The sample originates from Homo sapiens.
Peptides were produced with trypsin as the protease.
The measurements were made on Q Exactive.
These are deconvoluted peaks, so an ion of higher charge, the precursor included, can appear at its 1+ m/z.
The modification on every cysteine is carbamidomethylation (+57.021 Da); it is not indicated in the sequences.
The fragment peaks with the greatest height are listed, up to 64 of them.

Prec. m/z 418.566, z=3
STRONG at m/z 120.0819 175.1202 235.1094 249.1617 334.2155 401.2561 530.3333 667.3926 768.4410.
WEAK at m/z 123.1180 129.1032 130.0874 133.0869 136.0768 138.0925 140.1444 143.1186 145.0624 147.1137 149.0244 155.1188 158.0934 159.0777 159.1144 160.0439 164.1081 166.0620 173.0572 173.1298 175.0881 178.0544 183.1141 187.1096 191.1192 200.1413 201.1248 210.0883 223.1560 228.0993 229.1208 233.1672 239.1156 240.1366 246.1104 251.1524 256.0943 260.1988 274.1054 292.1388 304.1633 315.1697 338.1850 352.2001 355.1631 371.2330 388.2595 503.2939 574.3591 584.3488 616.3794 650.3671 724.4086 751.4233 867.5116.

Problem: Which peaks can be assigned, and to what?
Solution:
y1 +R 175.1202
y2 +E 304.1633
y4 +LL 530.3333
y5 +H 667.3926
y6 +T 768.4410
y7 +V 867.5116
b2 +ID 229.1208
y1-NH3 158.0934
y5-NH3 650.3671
a2 201.1248
int DGT-H2O 256.0943
int DGT 274.1054
int VTH 338.1850
int THL 352.2001

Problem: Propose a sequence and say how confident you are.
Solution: IDGTVTHLLER
Assignment confidence: confident
Alternative assignments: none in contention

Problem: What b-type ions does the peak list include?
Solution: b2.

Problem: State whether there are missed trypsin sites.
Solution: None were missed.

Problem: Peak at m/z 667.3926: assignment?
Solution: What appears at m/z 667.3926 is y5, namely the last 5 residues (HLLER), charge 1+.